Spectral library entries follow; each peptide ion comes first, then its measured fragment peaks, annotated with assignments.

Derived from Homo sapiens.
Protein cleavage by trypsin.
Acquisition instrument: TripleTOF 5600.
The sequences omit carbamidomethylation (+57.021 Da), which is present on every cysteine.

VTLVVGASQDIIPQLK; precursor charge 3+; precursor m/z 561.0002
84.037 = 0.04
86.089 = 0.18
173.120 = 0.06
183.108 = 0.05
185.154 = 0.05
187.136 = 0.07
198.118 = 0.04
201.119 = 0.08
211.134 = 0.04
213.152 = 0.04
216.092 = 0.07
226.112 = 0.13
244.094 = 0.04
260.194 = 0.05 (y2)
296.191 = 0.21
314.089 = 0.05
314.195 = 0.04
314.208 = 0.13 (b3)
331.119 = 0.06
339.198 = 0.10
357.195 = 0.04
371.223 = 0.05 (y3-NH3)
385.284 = 0.05
388.260 = 0.05 (y3)
395.253 = 0.04
413.257 = 0.03
413.278 = 0.16 (b4)
424.267 = 0.04
425.213 = 0.05
452.297 = 0.04
459.194 = 0.07
467.304 = 0.04
468.280 = 0.05 (y4-NH3)
470.293 = 0.04
473.277 = 0.04
485.307 = 1.00 (y4)
486.299 = 0.05
486.331 = 0.03
488.285 = 0.05
510.273 = 0.03
512.334 = 0.06 (b5)
528.283 = 0.09
541.330 = 0.06
558.254 = 0.08
598.383 = 0.17 (y5)
598.403 = 0.18
602.324 = 0.05
640.416 = 0.06
643.354 = 0.03
711.462 = 0.08
711.482 = 0.06 (y6)
711.499 = 0.05
715.417 = 0.05
814.492 = 0.05
826.493 = 0.16 (y7)
826.529 = 0.20
867.466 = 0.08
937.564 = 0.05
943.506 = 0.04
943.550 = 0.04
954.585 = 0.04
966.531 = 0.04
970.541 = 0.10
1041.594 = 0.05 (y9)
1169.714 = 0.04
Estimated confidence: 99%

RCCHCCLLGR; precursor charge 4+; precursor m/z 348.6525
84.083 = 0.22
86.098 = 0.58 (immonium L/I)
110.072 = 0.08 (immonium H)
129.105 = 0.13
133.044 = 0.18 (immonium C(cam))
141.106 = 0.14
147.114 = 0.08
173.130 = 0.11
175.122 = 0.17 (y1)
232.141 = 0.59 (y2)
262.136 = 0.10
274.158 = 0.12
293.618 = 0.17
296.662 = 0.13
298.098 = 0.08
307.625 = 0.11
313.865 = 0.24
320.141 = 0.08
320.528 = 0.11
321.135 = 0.12
321.202 = 0.16
338.190 = 0.15
339.185 = 0.15
345.227 = 1.00 (y3)
374.638 = 0.12
377.210 = 0.10
388.632 = 0.13
396.643 = 0.23
404.735 = 0.23
405.250 = 0.15
413.247 = 0.14
422.150 = 0.18
423.145 = 0.15
423.734 = 0.26
451.252 = 0.08
452.176 = 0.08
452.261 = 0.13
453.656 = 0.19
454.166 = 0.09
454.667 = 0.16
459.266 = 0.08
467.651 = 0.12 (b6²⁺)
468.146 = 0.44
468.170 = 0.08
468.663 = 0.13
477.161 = 0.08
478.233 = 0.11
479.238 = 0.12
525.193 = 0.16
548.323 = 0.09
549.314 = 0.11
550.273 = 0.15
614.232 = 0.19 (b4)
615.248 = 0.13
635.360 = 0.14
662.358 = 0.13
Estimated confidence: 99%